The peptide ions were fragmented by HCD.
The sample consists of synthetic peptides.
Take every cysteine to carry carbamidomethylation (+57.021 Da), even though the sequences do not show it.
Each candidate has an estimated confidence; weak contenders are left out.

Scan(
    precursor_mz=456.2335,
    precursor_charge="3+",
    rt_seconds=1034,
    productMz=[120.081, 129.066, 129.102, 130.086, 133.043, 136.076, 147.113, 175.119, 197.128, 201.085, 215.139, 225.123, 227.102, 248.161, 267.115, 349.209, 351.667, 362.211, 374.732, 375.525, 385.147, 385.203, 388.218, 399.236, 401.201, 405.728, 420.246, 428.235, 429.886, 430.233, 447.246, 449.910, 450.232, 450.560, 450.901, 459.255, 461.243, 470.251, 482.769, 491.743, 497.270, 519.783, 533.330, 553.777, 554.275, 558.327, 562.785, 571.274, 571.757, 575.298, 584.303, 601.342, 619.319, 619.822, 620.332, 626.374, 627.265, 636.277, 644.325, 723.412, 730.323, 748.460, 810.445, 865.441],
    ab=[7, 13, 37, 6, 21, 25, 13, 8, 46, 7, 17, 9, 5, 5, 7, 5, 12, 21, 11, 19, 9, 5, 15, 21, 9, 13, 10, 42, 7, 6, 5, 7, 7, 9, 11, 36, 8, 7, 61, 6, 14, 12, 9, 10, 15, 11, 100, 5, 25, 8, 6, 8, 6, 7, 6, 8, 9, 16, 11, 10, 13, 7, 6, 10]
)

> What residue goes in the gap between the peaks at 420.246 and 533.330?
Taking the difference yields 113.084, in agreement with leucine or isoleucine (L/I), residue mass 113.084.

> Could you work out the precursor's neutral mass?
1365.679 Da, found by subtracting 1.00728 from the m/z and multiplying the difference by 3.

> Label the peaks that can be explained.
m/z 147.11: y1
m/z 248.16: y2
m/z 349.21: y3
m/z 420.25: y4
m/z 533.33: y5
m/z 748.46: y7
m/z 374.73: y7²⁺
m/z 482.77: y9²⁺
m/z 562.79: y10²⁺
m/z 375.53: y10³⁺
m/z 129.10: y1-H2O
m/z 130.09: y1-NH3
m/z 553.78: y10-H2O²⁺
m/z 554.28: y10-NH3²⁺
m/z 225.12: b2-H2O
m/z 215.14: a2
m/z 450.23: precursor-H2O³⁺
m/z 450.56: precursor-NH3³⁺
m/z 133.04: Imm-C(cam)

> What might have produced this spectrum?
EICSESKIATTK
Posterior probability: 0.99